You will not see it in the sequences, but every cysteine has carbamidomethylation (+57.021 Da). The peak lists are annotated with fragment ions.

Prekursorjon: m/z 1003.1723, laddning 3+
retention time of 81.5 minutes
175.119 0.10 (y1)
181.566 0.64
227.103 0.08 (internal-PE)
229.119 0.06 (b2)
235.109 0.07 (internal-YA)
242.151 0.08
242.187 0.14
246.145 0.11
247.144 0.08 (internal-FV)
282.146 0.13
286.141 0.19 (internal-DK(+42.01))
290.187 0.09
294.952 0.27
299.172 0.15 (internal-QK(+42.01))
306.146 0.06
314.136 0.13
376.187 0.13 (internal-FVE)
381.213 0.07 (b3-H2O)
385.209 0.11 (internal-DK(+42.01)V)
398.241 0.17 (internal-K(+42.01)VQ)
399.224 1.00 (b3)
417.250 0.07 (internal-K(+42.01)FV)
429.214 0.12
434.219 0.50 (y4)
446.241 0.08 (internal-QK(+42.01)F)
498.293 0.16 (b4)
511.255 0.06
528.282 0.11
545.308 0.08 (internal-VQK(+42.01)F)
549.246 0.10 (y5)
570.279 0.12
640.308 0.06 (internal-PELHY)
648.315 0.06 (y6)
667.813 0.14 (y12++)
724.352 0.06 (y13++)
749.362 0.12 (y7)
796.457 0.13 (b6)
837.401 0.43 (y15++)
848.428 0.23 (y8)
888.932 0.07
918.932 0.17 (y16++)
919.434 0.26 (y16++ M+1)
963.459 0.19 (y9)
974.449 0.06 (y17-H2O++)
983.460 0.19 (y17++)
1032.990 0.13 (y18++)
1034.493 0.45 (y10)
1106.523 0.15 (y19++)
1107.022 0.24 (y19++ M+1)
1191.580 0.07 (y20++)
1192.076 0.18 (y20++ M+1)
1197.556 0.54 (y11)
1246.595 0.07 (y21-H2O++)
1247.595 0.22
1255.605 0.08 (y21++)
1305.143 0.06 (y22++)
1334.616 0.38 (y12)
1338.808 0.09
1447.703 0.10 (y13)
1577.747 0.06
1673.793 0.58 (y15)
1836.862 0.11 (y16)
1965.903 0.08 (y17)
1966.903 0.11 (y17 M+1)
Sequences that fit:
- LDK(+42.01)VQK(+42.01)FVEYPELHYADVTVDAGMR - 90%
Calculated mass: 3006.4797 Da
Mass error: +5.1 ppm
Explained intensity: 78%
Bond coverage: 20 of 24
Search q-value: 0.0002
Protein match: D-arabinono-1,4-lactone oxidase (ALO1, P54783)
Protein positions: 74-98
Organism: Saccharomyces cerevisiae
Precursor neutral mass: 3006.495 Da

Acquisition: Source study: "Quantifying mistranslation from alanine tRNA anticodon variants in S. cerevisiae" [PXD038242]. The sample was sourced from Saccharomyces cerevisiae. Recorded for this sample: material: cells; medium: medium lacking leucine and uracil. Cleaved with trypsin. Fragmentation by HCD; spectra measured on Orbitrap Eclipse.